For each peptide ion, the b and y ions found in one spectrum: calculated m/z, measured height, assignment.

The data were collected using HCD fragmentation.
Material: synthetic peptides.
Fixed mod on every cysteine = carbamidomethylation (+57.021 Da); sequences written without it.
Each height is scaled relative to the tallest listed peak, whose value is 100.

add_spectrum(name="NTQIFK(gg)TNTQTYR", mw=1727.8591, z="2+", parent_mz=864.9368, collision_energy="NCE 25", mass=[175.119, 216.098, 338.182, 344.156, 439.230, 457.241, 563.286, 567.289, 604.309, 636.820, 668.336, 693.362, 757.392, 782.379, 807.915, 846.447, 883.427, 947.495, 1061.537, 1125.565, 1162.585, 1272.633, 1290.644, 1385.717, 1391.691, 1513.776, 1554.755], i=[11, 9, 10, 39, 19, 47, 2, 11, 15, 8, 13, 9, 31, 32, 55, 28, 77, 10, 4, 53, 5, 100, 5, 38, 2, 7, 3], ion=["y1+", "b2+", "y2+", "b3+", "y3+", "b4+", "y8++", "y4+", "b5+", "y9++", "y5+", "y10++", "y11++", "y6+", "y12++", "b6+", "y7+", "b7+", "b8+", "y8+", "b9+", "y9+", "b10+", "y10+", "b11+", "y11+", "b12+"])

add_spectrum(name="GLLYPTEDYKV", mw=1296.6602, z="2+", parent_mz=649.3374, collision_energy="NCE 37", mass=[118.086, 171.113, 246.181, 284.197, 409.245, 426.211, 524.271, 653.314, 754.362, 851.415, 1014.478], i=[3, 100, 32, 67, 23, 15, 10, 12, 19, 72, 18], ion=["y1+", "b2+", "y2+", "b3+", "y3+", "y7++", "y4+", "y5+", "y6+", "y7+", "y8+"])

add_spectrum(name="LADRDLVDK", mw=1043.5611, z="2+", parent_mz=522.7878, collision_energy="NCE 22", mass=[147.113, 185.128, 262.140, 361.208, 373.214, 430.727, 449.735, 466.246, 474.292, 571.283, 684.367, 745.420, 783.436, 860.447, 898.463], i=[56, 5, 65, 9, 19, 9, 7, 7, 38, 44, 14, 5, 75, 5, 100], ion=["y1+", "b2+", "y2+", "y3+", "y6++", "y7++", "b8++", "y8++", "y4+", "b5+", "b6+", "y6+", "b7+", "y7+", "b8+"])

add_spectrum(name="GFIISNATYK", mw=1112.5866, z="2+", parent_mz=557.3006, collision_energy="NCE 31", mass=[147.113, 205.097, 310.176, 318.181, 398.714, 411.224, 431.265, 455.256, 482.261, 596.304, 683.336, 796.420, 909.504], i=[4, 41, 11, 31, 1, 11, 1, 1, 6, 12, 96, 100, 31], ion=["y1+", "b2+", "y2+", "b3+", "y7++", "y3+", "b4+", "y8++", "y4+", "y5+", "y6+", "y7+", "y8+"])

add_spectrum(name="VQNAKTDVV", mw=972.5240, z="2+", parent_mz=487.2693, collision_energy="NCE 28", mass=[118.086, 217.155, 228.134, 342.177, 379.196, 428.730, 561.324, 746.404, 757.384, 856.452, 874.463], i=[56, 16, 75, 13, 15, 27, 16, 100, 52, 45, 15], ion=["y1+", "y2+", "b2+", "b3+", "b7++", "b8++", "y5+", "y7+", "b7+", "b8+", "y8+"])